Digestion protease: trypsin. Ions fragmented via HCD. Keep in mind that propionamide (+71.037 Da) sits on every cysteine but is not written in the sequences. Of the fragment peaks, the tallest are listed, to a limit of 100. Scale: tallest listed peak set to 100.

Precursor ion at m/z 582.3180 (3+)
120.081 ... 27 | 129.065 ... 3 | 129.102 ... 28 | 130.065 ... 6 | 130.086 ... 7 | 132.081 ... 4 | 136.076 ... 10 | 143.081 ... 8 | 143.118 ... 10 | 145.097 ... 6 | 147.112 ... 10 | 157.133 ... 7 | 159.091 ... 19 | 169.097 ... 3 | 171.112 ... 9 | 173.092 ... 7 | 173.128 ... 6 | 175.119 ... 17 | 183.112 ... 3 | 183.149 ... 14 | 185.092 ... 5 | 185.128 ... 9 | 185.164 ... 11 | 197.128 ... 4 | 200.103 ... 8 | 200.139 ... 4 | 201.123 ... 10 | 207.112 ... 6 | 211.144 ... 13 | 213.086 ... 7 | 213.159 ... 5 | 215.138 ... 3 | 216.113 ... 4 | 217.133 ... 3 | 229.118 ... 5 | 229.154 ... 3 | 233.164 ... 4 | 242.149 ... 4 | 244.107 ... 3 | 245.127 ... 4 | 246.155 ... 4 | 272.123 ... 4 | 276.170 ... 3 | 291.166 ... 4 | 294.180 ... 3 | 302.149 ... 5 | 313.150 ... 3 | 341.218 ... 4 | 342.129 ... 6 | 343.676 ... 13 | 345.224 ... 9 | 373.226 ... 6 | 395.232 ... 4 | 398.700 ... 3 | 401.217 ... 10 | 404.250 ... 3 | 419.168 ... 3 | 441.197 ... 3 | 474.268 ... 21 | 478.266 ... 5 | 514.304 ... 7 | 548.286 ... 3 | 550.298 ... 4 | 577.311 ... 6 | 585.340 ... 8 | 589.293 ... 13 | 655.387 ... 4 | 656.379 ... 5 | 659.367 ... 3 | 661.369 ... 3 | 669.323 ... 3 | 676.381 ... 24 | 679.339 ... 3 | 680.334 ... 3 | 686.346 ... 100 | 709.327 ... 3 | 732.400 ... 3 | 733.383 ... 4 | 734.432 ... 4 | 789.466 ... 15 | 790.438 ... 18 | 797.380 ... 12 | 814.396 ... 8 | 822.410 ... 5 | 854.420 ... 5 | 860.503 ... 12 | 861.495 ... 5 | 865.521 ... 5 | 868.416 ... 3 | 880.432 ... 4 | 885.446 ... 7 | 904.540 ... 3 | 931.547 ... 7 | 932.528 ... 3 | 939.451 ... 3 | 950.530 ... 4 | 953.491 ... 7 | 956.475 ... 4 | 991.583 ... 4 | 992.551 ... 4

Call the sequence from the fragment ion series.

Precursor at m/z 582.3180 and 3+, hence neutral mass 1743.932 Da.

y series, reading in from the C-terminus, initial value water plus a proton (19.018):
y1 175.119: +156.101 = R
y2 246.155: +71.036 = A
y3 345.224: +99.069 = V
y4 474.268: +129.044 = E
y5 589.293: +115.025 = D
y6 686.346: +97.053 = P
y7 814.396: +128.050 = Q
y8 885.446: +71.050 = A
y9 956.475: +71.029 = A
The whole peptide (MH+) lies 788.46 above the last y ion, matching residues not identified by this step

b series, reading in from the N-terminus, initial value a proton (1.007):
b2 276.170: +275.163 = a gap, perhaps F + K
b3 373.226: +97.056 = P
b5 577.311: +204.085 = a gap, perhaps F + G
b6 676.381: +99.070 = V
b7 789.466: +113.085 = L/I
b8 860.503: +71.037 = A
b9 931.547: +71.044 = A

So far the sequence reads (275.163 Da)P(204.085 Da)VLAAQPDEVAR, with masses in place of the unread parts. Mass does not tell L from I, so L stands for either.

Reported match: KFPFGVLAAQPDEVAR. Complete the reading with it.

KF weighs 275.163, for the gap of 275.163.
FG weighs 204.090, for the gap of 204.085.
The whole peptide comes to 1743.931 Da, against 1743.932 measured.

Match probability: 0.99
Fragment matches:
686.346: y6+
120.081: immonium F
676.381: b6+
474.268: y4+
175.119: y1+
789.466: b7+
343.676: y6++
589.293: y5+
860.503: b8+
797.380: y7-NH3+
185.164: int. VL-CO
201.123: int. EV-CO
143.118: int. VA-CO
401.217: int. PFGV
171.112: int. VA
345.224: y3+
185.128: int. LA
814.396: y7+
143.081: int. AA
200.103: int. AQ
585.340: int. PFGVLA
931.547: b9+
885.446: y8+
514.304: int. PFGVL
157.133: int. LA-CO
213.086: int. PD
373.226: b3+
342.129: int. PDE
577.311: b5+
185.092: int. PD-CO
213.159: int. VL
229.118: int. EV
302.149: int. PFG
956.475: y9+
341.218: int. GVLA
246.155: y2+
395.232: b7++
245.127: int. FP
398.700: y7-H2O++
669.323: y6-NH3+
217.133: int. FP-CO
868.416: y8-NH3+
939.451: y9-NH3+
276.170: b2+
441.197: int. PDEV